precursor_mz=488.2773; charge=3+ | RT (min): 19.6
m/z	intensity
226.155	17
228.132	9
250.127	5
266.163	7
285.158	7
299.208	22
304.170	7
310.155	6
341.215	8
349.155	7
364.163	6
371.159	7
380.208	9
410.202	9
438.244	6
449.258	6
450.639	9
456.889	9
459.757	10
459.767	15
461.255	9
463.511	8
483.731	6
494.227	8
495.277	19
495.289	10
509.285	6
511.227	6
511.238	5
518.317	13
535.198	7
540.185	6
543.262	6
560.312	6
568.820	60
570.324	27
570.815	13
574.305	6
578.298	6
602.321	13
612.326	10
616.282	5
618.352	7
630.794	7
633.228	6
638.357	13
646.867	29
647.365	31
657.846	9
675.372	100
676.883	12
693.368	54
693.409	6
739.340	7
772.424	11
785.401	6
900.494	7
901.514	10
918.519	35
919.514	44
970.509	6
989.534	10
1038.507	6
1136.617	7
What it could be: {"LGGVFAPKPSAGPHK": "99%"}
Calculated monoisotopic mass: 1461.8092 Da; Measured neutral mass: 1461.810 Da; Order taken from the database: P7-K8, P9-S10, G12-K15
Fragment assignments:
int. PK 226.155
b3 228.132
y2-H2O 266.163
int. PSAGP 410.202
y4 438.244
y9^2 459.757
y10^2 495.277
y5 509.285
y11-NH3^2 560.312
y11^2 568.820
y6-H2O 578.298
y12^2 618.352
y13-NH3^2 638.357
y13^2 646.867
y13^2+i 647.365
y14^2 675.372
y7 693.368
y9-H2O 900.494
y9 918.519
y10 989.534
y11 1136.617

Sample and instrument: Species of origin: Adineta vaga. Experimental condition: material: whole animal soluble protein extract. The peptides result from digestion with trypsin. The measurements were made on timsTOF Pro.